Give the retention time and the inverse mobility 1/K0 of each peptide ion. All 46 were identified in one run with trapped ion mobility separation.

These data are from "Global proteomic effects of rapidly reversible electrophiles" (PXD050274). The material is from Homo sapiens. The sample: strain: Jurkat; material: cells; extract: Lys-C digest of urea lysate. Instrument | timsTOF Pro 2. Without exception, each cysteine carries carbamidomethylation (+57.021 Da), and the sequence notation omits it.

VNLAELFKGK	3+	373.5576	35.0	0.724
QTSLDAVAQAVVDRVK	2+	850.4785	39.7	1.148
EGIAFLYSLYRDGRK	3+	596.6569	37.5	0.848
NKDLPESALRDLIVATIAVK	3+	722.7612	45.6	0.992
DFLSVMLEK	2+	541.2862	44.4	0.858
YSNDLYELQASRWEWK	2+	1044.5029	37.3	1.254
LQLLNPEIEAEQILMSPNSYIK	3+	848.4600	51.6	1.062
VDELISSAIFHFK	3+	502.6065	41.0	0.831
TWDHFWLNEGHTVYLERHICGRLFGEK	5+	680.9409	37.5	0.924
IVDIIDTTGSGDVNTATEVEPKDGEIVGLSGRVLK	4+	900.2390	38.0	1.093
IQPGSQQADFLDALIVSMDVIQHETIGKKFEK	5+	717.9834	53.3	0.925
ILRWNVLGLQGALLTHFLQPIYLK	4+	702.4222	53.6	0.961
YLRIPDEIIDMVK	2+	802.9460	42.9	1.118
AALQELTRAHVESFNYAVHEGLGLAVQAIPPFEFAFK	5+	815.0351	52.1	1.088
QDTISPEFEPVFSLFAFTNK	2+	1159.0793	55.0	1.260
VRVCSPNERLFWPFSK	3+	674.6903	36.5	0.921
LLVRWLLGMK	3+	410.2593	41.6	0.725
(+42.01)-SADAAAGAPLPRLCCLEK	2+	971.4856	35.3	1.169
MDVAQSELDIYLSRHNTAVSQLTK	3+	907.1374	35.9	1.098
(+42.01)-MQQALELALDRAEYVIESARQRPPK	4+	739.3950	54.5	0.939
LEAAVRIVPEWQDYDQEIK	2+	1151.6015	37.7	1.259
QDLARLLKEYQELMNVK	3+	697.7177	44.3	0.940
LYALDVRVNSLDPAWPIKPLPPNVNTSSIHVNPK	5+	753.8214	40.4	1.044
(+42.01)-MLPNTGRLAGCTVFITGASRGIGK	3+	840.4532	39.5	1.087
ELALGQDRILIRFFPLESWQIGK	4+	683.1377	48.3	0.908
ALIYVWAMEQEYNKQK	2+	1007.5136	39.2	1.263
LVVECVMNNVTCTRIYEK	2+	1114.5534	35.0	1.256
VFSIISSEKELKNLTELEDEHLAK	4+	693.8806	39.4	0.956
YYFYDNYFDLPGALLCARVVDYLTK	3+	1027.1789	55.0	1.069
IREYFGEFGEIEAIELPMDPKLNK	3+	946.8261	43.2	1.130
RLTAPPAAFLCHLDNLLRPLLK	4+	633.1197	48.5	0.905
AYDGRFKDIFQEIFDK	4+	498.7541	43.7	0.803
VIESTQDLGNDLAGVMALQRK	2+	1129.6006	38.9	1.269
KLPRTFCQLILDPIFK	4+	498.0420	42.0	0.814
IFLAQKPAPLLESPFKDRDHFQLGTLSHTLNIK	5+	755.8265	38.6	1.027
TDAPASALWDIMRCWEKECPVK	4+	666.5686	47.3	0.886
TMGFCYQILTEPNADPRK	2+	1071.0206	35.6	1.238
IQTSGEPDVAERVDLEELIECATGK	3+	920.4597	45.3	0.998
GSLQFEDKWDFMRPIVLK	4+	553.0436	41.0	0.858
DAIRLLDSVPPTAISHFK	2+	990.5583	38.2	1.181
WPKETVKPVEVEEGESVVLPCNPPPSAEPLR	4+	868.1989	43.4	1.022
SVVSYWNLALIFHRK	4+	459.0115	42.1	0.765
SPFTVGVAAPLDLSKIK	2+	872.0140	39.5	1.189
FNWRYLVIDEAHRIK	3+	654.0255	35.2	0.929
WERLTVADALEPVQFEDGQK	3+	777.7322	39.0	0.916
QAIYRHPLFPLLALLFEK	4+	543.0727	52.3	0.832